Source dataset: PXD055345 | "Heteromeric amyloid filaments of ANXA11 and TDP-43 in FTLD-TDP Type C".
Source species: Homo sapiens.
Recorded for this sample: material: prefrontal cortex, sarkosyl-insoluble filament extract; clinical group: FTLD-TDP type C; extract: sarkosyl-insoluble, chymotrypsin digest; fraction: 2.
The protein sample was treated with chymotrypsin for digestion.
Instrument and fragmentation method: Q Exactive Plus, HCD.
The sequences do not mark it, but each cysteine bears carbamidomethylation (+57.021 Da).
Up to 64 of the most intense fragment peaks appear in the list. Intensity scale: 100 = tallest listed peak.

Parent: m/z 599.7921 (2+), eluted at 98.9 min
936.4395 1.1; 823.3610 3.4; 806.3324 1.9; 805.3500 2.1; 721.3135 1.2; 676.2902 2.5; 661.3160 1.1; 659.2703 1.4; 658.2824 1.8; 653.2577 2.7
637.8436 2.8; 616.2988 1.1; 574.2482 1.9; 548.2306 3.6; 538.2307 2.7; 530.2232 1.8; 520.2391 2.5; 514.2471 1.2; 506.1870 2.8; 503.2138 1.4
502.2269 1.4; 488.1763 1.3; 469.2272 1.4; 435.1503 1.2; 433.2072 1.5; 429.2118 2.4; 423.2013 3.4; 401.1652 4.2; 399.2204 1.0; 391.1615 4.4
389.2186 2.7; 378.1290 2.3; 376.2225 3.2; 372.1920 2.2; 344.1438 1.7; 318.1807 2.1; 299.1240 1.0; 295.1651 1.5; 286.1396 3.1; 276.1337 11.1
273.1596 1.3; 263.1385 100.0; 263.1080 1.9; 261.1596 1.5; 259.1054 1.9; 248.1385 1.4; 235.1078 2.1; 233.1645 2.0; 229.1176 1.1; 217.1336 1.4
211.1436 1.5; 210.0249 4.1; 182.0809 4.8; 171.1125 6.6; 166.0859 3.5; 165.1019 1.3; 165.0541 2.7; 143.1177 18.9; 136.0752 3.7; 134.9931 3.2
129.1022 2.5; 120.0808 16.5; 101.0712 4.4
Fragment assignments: 101.0712 = Imm-Q, 120.0808 = Imm-F, 143.1177 = a2, 166.0859 = y1, 171.1125 = b2, 211.1436 = int. LP, 229.1176 = int. LD, 233.1645 = int. FL-28, 248.1385 = int. FQ-28, 261.1596 = int. FL, 263.1385 = y2, 276.1337 = int. FQ, 286.1396 = b3, 344.1438 = int. LDD, 376.2225 = y3, 378.1290 = int. DDF, 389.2186 = int. QFL, 391.1615 = int. DFQ, 401.1652 = b4, 423.2013 = int. FQF, 506.1870 = int. DDFQ, 520.2391 = a5, 530.2232 = b5-18, 538.2307 = int. DFQF, 548.2306 = b5, 658.2824 = b6-18, 659.2703 = b6-17, 676.2902 = b6, 805.3500 = b7-18, 806.3324 = b7-17, 823.3610 = b7, 936.4395 = b8
Candidate peptides:
1. GLDDFQFLPF [99%]
Modifications: none | Precursor mass error: -0.8 ppm | Intensity explained: 78% | Backbone bonds with an ion: 8 of 9 | From protein: Serine/threonine-protein phosphatase 2A activator (PTPA, Q15257) | Location: 246-255 | Taxon: Homo sapiens | Measured neutral mass: 1197.570 Da | Order not shown by the fragments: G1-L2